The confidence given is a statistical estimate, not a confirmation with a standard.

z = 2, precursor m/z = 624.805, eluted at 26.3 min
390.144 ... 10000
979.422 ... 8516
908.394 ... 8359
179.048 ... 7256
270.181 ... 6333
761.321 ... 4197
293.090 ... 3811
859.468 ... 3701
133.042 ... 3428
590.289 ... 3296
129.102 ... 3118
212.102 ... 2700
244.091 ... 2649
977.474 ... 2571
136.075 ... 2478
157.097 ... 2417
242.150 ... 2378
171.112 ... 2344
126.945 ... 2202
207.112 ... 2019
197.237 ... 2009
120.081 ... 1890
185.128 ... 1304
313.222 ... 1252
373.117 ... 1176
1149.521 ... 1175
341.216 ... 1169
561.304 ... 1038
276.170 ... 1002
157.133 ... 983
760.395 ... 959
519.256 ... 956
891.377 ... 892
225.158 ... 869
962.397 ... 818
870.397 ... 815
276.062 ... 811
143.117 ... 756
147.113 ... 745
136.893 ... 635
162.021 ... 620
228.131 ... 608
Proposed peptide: VGLAFKNEPNC[Carbamidomethyl] (99%)
PTMs: carbamidomethylation on C11; Elemental formula: C54H85N15O17S; Theoretical neutral mass: 1247.5969 Da; Explained intensity: 80%; Bond coverage: 8 of 10; Protein: protein disulfide-isomerase (PDIL2-1, A0A2B4T1J6); Protein's organism: Stylophora pistillata; Specificity: one end was not made by the enzyme
Labelled peaks: F immonium 120.081, a2 129.102, C(cam) immonium 133.042, int GL-28 143.117, b2 157.097, int LA-28 157.133, int GL 171.112, y1 179.048, int LA 185.128, int PN 212.102, int GLA 242.150, int NE 244.091, b3 270.181, y2-17 276.062, int FK 276.170, y2 293.090, a4 313.222, b4 341.216, y3-17 373.117, y3 390.144, int FKNE 519.256, y6 761.321, b8 859.468, y7-17 891.377, y7 908.394, y8-17 962.397, y8 979.422, y10 1149.521

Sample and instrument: Protein cleavage by trypsin. Fragmentation technique: HCD.